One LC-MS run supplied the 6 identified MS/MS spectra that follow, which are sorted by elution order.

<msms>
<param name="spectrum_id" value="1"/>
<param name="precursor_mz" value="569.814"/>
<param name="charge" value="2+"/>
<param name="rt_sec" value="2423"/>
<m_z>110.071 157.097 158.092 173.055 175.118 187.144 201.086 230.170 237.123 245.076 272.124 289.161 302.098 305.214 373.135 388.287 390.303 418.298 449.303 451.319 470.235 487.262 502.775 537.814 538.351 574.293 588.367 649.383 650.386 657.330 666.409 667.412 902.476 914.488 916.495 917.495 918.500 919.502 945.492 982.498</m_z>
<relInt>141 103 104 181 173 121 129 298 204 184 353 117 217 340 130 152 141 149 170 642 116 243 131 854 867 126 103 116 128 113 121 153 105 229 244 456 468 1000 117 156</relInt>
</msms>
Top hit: (tmtpro)-LM(ox)SPTGGR (prob. 90%)
PTMs: a TMTpro tag on the N-terminus and oxidation on M2
Elemental formula: C41[13C]7H84N12[15N]2O15S
Monoisotopic mass: 1137.6137 Da
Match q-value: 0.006
Organism: Mus musculus
Annotated peaks:
y1-NH3: 158.09
y1: 175.12
y3: 289.16
cleaved tag: 305.21
a1: 390.30
b1: 418.30
y5-NH3: 470.24
y5: 487.26
parent-CH4SO 2+: 537.81
y6: 574.29
b3-CH4SO: 588.37
y7-CH4SO: 657.33

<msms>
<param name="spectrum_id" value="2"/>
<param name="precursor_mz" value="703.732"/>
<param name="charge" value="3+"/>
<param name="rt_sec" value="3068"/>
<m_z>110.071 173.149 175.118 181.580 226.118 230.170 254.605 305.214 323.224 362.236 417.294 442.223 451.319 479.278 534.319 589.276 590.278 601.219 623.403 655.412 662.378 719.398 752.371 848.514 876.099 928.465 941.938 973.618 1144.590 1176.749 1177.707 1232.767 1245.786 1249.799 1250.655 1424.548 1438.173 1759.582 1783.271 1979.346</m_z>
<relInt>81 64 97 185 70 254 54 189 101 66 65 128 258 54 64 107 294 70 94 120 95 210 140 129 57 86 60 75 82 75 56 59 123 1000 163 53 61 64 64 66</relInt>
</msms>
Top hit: (tmtpro)-GATQGPSTGTVPQATK(tmtpro) (prob. 90%)
PTMs: a TMTpro tag on the N-terminus and a TMTpro tag on K16
Elemental formula: C78[13C]14H155N21[15N]4O30
Monoisotopic mass: 2108.1723 Da
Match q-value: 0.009
Organism: Mus musculus
Annotated peaks:
cleaved tag: 305.21
b1: 362.24
y1: 451.32
b3: 534.32
y3: 623.40
b4: 662.38
b5: 719.40
y5: 848.51
b10-H2O: 1144.59

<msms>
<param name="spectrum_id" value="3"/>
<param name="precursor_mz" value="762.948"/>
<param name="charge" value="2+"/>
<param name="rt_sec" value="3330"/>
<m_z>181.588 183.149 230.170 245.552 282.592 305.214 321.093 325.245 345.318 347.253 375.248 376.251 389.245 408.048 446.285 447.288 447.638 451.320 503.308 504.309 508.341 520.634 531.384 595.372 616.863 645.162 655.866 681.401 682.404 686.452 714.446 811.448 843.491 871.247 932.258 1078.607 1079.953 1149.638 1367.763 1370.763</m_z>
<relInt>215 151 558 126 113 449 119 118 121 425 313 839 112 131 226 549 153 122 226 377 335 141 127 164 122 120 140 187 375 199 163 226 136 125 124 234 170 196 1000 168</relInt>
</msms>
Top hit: (tmtpro)-AAGPLESSGK(tmtpro) (prob. 99%)
PTMs: a TMTpro tag on the N-terminus and a TMTpro tag on K10
Elemental formula: C54[13C]14H115N13[15N]4O21
Monoisotopic mass: 1523.8805 Da
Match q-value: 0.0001
Organism: Mus musculus
Annotated peaks:
cleaved tag: 305.21
b1: 376.25
b2: 447.29
y1: 451.32
b3: 504.31
y2: 508.34
y3: 595.37
y4: 682.40
a5: 686.45
b5: 714.45
y5: 811.45
b6: 843.49
y8: 1078.61
y9: 1149.64

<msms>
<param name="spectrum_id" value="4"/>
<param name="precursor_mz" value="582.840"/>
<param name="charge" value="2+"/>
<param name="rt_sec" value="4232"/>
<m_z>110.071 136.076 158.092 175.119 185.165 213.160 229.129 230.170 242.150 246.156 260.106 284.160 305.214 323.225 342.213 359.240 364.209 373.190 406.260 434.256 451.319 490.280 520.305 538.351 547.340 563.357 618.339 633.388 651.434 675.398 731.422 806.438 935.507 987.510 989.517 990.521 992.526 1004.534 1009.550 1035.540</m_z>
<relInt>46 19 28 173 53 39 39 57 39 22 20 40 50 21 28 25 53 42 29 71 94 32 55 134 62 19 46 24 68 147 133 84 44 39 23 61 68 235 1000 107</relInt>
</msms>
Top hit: (tmtpro)-EIQMLAR (prob. 99%)
PTMs: a TMTpro tag on the N-terminus
Elemental formula: C44[13C]7H90N12[15N]2O14S
Monoisotopic mass: 1163.6657 Da
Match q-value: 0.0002
Annotated peaks:
y1-NH3: 158.09
y1: 175.12
y2-NH3: 229.13
y2: 246.16
cleaved tag: 305.21
y3-NH3: 342.21
y3: 359.24
int. IQM: 373.19
a1: 406.26
b1: 434.26
y4: 490.28
b2: 547.34
y5: 618.34
b3: 675.40
y6: 731.42
b4: 806.44

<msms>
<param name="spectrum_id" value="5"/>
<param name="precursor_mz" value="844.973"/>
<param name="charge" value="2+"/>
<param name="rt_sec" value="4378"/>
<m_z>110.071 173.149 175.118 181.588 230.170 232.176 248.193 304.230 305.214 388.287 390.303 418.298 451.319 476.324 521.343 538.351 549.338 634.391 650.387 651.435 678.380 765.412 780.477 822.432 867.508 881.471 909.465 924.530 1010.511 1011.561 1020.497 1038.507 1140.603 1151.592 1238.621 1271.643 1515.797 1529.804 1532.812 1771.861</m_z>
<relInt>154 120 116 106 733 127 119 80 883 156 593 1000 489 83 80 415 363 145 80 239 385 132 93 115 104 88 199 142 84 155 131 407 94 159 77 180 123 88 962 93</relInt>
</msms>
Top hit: (tmtpro)-IMESGSELSK(tmtpro) (prob. 99%)
PTMs: a TMTpro tag on the N-terminus and a TMTpro tag on K10
Elemental formula: C60[13C]14H127N13[15N]4O24S
Monoisotopic mass: 1687.9312 Da
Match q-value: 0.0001
Organism: Mus musculus
Annotated peaks:
cleaved tag: 305.21
a1: 390.30
b1: 418.30
y1: 451.32
a2: 521.34
y2: 538.35
b2: 549.34
a3: 650.39
y3: 651.44
b3: 678.38
b4: 765.41
y4: 780.48
b5: 822.43
y5: 867.51
a6: 881.47
b6: 909.47
y6: 924.53
a7: 1010.51
y7: 1011.56
b7-H2O: 1020.50
b7: 1038.51
y8: 1140.60
b8: 1151.59
b9: 1238.62
y9: 1271.64

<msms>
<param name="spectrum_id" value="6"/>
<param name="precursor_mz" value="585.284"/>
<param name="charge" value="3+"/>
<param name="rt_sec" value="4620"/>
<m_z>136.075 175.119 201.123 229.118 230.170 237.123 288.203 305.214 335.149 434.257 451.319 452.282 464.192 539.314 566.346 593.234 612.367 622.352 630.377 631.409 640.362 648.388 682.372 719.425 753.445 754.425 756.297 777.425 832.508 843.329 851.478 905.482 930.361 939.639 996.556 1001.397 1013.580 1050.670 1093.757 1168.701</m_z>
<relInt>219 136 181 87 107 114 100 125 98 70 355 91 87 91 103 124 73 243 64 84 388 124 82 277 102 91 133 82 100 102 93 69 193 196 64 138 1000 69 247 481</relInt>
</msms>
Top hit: (tmtpro)-FSTIASSYEEC(cam)R (prob. 99%)
PTMs: a TMTpro tag on the N-terminus and carbamidomethylation on C11
Elemental formula: C69[13C]7H117N17[15N]2O26S
Monoisotopic mass: 1752.8313 Da
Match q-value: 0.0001
Organism: Mus musculus
Annotated peaks:
Imm-Y: 136.08
y1: 175.12
cleaved tag: 305.21
y2: 335.15
b1: 452.28
y3: 464.19
b2: 539.31
y4: 593.23
a3: 612.37
b3-H2O: 622.35
b3: 640.36
b4: 753.45
y5: 756.30
y6: 843.33
y7: 930.36
y8: 1001.40

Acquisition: Species of origin: Mus musculus. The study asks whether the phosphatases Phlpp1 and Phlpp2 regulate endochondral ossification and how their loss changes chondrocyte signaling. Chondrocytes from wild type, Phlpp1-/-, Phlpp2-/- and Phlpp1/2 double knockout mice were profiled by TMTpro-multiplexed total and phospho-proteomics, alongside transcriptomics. Recorded for this sample: material: chondrocytes; extract: total protein (unenriched); fraction: 04. Proteins were digested with trypsin. The measurements were made on Orbitrap Fusion Lumos.